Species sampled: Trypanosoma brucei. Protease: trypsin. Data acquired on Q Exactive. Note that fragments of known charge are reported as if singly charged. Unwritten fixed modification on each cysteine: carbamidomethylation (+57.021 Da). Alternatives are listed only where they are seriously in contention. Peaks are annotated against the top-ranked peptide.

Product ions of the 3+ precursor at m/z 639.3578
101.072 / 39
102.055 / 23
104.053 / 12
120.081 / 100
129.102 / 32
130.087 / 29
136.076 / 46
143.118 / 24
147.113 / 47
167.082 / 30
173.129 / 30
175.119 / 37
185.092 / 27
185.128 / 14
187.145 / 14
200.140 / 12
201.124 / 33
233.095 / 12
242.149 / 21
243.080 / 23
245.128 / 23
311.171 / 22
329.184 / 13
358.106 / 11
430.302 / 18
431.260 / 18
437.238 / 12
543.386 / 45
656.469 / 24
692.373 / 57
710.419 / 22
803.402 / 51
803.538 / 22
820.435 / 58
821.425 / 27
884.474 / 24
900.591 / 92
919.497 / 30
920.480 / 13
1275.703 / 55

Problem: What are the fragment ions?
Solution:
m/z 147.113: y1 +K
m/z 431.260: y4 +GNI
m/z 692.373: y6 +NF
m/z 820.435: y7 +Q
m/z 919.497: y8 +V
m/z 201.124: b2 +VT
m/z 329.184: b3 +Q
m/z 884.474: b8
m/z 129.102: y1-H2O
m/z 130.087: y1-NH3
m/z 803.402: y7-NH3
m/z 311.171: b3-H2O
m/z 173.129: a2
m/z 242.149: internal QL
m/z 101.072: Q immonium
m/z 120.081: F immonium

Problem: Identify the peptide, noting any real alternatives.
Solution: VTQLSIQNLVQNFGNIK - 0.99

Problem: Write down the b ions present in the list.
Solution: b2, b3 and b8.

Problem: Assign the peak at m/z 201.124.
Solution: You are looking at b2 at m/z 201.124, which corresponds to the first 2 residues (VT), charge 1+.

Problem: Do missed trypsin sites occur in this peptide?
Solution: Count: 0.

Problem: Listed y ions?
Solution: y1, y4, y6, y7 and y8.